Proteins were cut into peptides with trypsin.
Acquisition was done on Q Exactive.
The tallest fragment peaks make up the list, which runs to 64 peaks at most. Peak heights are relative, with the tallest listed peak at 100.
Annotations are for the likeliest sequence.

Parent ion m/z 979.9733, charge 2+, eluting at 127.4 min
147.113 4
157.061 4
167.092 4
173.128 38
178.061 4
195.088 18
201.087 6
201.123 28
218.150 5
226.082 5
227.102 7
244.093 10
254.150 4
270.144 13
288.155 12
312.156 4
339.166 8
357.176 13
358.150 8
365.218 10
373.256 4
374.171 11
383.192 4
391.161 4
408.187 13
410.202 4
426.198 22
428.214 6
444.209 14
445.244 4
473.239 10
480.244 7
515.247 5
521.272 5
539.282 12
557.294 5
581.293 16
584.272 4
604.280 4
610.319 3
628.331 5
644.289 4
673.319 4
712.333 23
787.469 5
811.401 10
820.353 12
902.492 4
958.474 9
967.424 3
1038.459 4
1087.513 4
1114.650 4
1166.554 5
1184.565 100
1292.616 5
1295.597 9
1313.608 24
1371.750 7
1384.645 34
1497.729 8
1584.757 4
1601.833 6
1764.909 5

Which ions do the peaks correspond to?
147.113: y1+ | 173.128: a2+ | 201.087: int. AE | 201.123: b2+ | 218.150: y2+ | 227.102: int. EP | 270.144: b3-H2O+ | 288.155: b3+ | 357.176: b4-H2O+ | 365.218: y3+ | 374.171: int. PEF | 444.209: b5-H2O+ | 473.239: int. PEFV | 480.244: y4+ | 557.294: b6-H2O+ | 581.293: y5+ | 584.272: y10-NH3++ | 604.280: int. PEFVM | 628.331: b7-H2O+ | 712.333: y6+ | 811.401: y7+ | 958.474: y8+ | 1087.513: y9+ | 1166.554: y10-H2O+ | 1184.565: y10+ | 1295.597: y11-H2O+ | 1313.608: y11+ | 1384.645: y12+ | 1497.729: y13+ | 1584.757: y14+

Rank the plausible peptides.
SISSSLAEPEFVMTDFAK [99%]
Likely co-fragmented peptide: GHYTEGAELVDSVLDVVR [z=2] - 195.088: b2+ | 358.150: b3+ | 373.256: y3+ | 787.469: y7+ | 902.492: y8+ | 1114.650: y10+ | 1371.750: y13+ | 1601.833: y15+ | 1764.909: y16+